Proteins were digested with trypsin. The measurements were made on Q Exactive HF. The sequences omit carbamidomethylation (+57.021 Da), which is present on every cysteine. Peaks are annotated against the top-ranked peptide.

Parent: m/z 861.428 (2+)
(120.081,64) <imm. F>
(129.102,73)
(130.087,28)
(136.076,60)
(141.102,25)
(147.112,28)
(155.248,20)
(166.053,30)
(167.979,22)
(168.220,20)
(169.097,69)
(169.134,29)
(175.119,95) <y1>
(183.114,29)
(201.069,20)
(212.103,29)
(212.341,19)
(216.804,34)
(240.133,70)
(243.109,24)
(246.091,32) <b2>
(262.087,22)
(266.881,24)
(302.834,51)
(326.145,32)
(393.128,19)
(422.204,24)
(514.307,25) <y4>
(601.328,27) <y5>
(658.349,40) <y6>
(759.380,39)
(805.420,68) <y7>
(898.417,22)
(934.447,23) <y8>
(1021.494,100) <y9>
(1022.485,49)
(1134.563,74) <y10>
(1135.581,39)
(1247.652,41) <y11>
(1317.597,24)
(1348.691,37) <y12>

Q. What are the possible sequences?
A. MNQTLLSEFGSPLER
Certainty: 0.99

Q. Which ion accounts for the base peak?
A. The signal at m/z 1021.494 corresponds to y9, namely the last 9 residues (SEFGSPLER), charge 1+.